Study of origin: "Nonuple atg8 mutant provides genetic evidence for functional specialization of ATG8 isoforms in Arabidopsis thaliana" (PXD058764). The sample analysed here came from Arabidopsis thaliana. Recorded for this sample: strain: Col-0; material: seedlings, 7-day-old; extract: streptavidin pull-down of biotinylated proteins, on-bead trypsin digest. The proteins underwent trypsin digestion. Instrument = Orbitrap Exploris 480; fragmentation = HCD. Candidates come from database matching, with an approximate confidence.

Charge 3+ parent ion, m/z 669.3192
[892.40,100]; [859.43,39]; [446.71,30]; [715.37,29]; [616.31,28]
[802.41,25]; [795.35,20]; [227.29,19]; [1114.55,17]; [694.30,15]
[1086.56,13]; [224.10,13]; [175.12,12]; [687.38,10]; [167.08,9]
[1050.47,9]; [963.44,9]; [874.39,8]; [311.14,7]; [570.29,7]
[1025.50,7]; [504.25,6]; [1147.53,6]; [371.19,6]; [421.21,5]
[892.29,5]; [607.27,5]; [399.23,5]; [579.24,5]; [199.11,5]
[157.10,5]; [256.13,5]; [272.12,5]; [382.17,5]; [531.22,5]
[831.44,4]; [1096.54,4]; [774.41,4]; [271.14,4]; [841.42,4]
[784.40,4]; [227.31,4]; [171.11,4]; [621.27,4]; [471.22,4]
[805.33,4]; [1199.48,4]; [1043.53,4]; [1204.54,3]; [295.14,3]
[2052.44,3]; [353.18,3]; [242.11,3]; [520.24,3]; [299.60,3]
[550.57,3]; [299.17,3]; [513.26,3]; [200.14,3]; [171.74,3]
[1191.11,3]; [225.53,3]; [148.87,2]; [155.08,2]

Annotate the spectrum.
175.12 -> y1+; 520.24 -> y4+; 607.27 -> y5+; 694.30 -> y6+; 795.35 -> y7+; 892.40 -> y8+; 446.71 -> y8++; 963.44 -> y9+; 1050.47 -> y10+; 1147.53 -> y11+; 1204.54 -> y12+; 616.31 -> b5+; 715.37 -> b6+; 802.41 -> b7+; 859.43 -> b8+; 1114.55 -> b11+; 874.39 -> y8-H2O+; 784.40 -> b7-H2O+; 841.42 -> b8-H2O+; 421.21 -> b8-H2O++; 1025.50 -> b10-H2O+; 513.26 -> b10-H2O++; 1096.54 -> b11-H2O+; 687.38 -> a6+; 774.41 -> a7+; 831.44 -> a8+; 1086.56 -> a11+; 155.08 -> int(GP); 171.11 -> int(PT-CO); 199.11 -> int(PT); 224.10 -> int(SGP-H2O); 242.11 -> int(SGP); 256.13 -> int(PSA); 353.18 -> int(PSAP)

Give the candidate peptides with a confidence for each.
RQTTEVSGPSAPTSSETDR
Reliability: 99%